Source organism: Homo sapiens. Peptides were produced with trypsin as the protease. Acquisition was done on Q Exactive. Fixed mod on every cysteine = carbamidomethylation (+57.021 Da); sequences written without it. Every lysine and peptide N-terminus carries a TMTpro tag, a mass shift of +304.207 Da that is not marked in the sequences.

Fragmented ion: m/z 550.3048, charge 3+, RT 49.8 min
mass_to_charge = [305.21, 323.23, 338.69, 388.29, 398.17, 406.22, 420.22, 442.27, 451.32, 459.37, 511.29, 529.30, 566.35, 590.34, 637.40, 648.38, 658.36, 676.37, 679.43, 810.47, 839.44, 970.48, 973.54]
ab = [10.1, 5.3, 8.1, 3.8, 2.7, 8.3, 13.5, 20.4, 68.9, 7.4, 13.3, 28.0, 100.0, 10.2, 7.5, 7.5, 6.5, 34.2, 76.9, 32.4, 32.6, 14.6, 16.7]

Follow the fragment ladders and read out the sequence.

Precursor at m/z 550.3048 and 3+, hence neutral mass 1647.893 Da.

y series, reading in from the C-terminus, initial value water plus a proton (19.018):
y1 451.32: +432.30 = K(+304.21)
y2 566.35: +115.03 = D
y3 679.43: +113.08 = L/I
y4 810.47: +131.04 = M
y5 973.54: +163.07 = Y
Interval from the last y ion to the full peptide (MH+): 675.36 = a stretch that the mass alone does not identify

For the b series, read from the N-terminus and start from a proton (1.007):
b1 442.27: +441.26 = H with the terminal +304.21
b2 529.30: +87.03 = S
b3 676.37: +147.07 = F
b4 839.44: +163.07 = Y
b5 970.48: +131.04 = M
Last b ion to whole peptide (MH+, less water): 660.41 = a stretch that the mass alone does not identify

The peptide HSFYMLDK is the match, with a theoretical mass of 1647.894 Da. Telling L from I takes more than these masses.

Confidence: 0.99
Identified fragments: {"y1": 451.32, "y2": 566.35, "y3": 679.43, "y4": 810.47, "y5": 973.54, "b1": 442.27, "b2": 529.30, "b3": 676.37, "b3(2+)": 338.69, "b4": 839.44, "b4(2+)": 420.22, "b5": 970.48, "b2-H2O": 511.29, "b3-H2O": 658.36, "a3": 648.38, "int SFY": 398.17, "intact tag": 305.21}